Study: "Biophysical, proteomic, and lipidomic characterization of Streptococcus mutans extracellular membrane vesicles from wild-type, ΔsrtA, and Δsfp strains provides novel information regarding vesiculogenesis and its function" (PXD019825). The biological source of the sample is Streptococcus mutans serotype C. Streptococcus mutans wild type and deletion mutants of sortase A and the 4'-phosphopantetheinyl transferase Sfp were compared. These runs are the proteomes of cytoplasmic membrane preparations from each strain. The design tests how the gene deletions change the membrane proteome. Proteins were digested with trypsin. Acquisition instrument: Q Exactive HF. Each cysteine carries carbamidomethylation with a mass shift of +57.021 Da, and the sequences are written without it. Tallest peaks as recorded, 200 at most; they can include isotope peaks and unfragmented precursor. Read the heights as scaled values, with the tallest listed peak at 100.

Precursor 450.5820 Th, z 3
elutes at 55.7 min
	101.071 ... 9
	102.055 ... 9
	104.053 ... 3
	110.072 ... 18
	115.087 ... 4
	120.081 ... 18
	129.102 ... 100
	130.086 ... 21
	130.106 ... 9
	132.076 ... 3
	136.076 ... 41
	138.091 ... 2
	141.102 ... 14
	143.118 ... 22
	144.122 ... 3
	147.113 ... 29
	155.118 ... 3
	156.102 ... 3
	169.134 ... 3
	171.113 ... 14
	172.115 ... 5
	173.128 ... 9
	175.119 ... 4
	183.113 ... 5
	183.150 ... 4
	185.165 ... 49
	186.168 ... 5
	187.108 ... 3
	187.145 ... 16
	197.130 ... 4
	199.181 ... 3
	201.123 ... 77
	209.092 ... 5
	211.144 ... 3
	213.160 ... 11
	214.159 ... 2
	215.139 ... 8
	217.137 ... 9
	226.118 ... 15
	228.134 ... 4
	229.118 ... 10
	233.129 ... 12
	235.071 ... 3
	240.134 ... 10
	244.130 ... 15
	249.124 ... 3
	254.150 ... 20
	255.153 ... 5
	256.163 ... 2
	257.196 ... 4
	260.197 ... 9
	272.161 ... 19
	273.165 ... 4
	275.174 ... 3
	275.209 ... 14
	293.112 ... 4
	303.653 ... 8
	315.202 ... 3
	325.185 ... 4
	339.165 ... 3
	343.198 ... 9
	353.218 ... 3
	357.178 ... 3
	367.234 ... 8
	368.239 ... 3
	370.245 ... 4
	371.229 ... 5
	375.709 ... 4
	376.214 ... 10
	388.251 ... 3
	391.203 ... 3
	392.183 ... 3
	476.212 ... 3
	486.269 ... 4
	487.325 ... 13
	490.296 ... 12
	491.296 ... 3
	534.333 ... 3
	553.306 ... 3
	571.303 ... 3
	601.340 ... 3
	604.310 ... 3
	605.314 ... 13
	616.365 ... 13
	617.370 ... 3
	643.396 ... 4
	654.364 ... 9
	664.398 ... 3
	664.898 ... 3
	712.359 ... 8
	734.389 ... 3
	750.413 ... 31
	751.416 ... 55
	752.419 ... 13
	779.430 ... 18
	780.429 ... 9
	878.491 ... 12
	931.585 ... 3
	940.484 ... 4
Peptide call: DLDKVYEVQLK
Posterior probability: 99%
Alternative assignments: none close
Calculated monoisotopic mass: 1348.7238 Da; Precursor mass error: +0.3 ppm; Explained intensity: 40%; Bond coverage: 8 of 10; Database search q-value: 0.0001; Precursor neutral mass: 1348.724 Da
Peak assignments: 129.102 y(1)-H2O, 201.123 a(2), 136.076 immonium Y, 147.113 y(1), 130.086 y(1)-NH3, 779.430 y(6), 616.365 y(5), 487.325 y(4), 878.491 y(7), 229.118 b(2), 101.071 immonium Q, 780.429 y(6) M+1, 130.106 y(1)-H2O M+1, 343.198 internal DKV, 260.197 y(2), 102.055 immonium E, 371.229 y(3)-NH3, 370.245 y(3)-H2O, 617.370 y(5) M+1, 388.251 y(3), 571.303 b(5), 357.178 internal EVQ, 392.183 internal VYE, 553.306 b(5)-H2O, 339.165 internal EVQ-H2O